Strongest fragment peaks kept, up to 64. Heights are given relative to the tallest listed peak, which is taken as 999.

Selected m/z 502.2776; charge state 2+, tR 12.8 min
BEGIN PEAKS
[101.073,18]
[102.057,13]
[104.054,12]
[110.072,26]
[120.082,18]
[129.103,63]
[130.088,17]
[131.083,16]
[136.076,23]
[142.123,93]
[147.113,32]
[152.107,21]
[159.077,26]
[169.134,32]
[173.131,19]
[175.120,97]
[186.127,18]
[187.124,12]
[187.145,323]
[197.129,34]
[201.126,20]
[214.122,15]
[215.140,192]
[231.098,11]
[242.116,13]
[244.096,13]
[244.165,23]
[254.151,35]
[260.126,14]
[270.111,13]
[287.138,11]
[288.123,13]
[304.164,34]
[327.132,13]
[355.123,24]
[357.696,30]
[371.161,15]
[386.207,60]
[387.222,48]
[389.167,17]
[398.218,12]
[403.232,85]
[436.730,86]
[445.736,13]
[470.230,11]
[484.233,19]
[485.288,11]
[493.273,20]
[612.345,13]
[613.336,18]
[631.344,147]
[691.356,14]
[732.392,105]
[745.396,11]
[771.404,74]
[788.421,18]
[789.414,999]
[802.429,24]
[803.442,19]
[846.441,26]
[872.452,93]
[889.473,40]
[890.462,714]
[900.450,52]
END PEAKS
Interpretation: ITGTEVVER 99%
Theoretical neutral mass: 1002.5346 Da
Backbone bonds with an ion: 7 of 8
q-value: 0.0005
Protein: Multidrug resistance protein, putative (DVU_0061, Q72G02)
Measured neutral mass: 1002.541 Da
Explained peaks: 175.120 is y1, 304.164 is y2, 403.232 is y3, 631.344 is y5, 732.392 is y6, 789.414 is y7, 890.462 is y8, 445.736 is y8++, 215.140 is b2, 287.138 is y2-NH3, 386.207 is y3-NH3, 613.336 is y5-H2O, 357.696 is y6-H2O++, 771.404 is y7-H2O, 872.452 is y8-H2O, 436.730 is y8-H2O++, 197.129 is b2-H2O, 254.151 is b3-H2O, 187.145 is a2, 244.165 is a3, 493.273 is parent-H2O++, 131.083 is int. TG-CO, 159.077 is int. TG, 231.098 is int. TE, 242.116 is int. TGT-H2O, 260.126 is int. TGT, 270.111 is int. GTE-H2O, 288.123 is int. GTE, 389.167 is int. TGTE, 102.057 is E immonium

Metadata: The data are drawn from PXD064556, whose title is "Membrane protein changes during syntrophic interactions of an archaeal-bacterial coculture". The study's record names Nitratidesulfovibrio vulgaris str. Hildenborough and Methanococcus maripaludis S2. Sample conditions: material: whole cells; medium: CCMA medium, anaerobic, 37 °C; time: stationary phase. Protease for the digest: trypsin. Instrument: Orbitrap Exploris 480; fragmentation: HCD.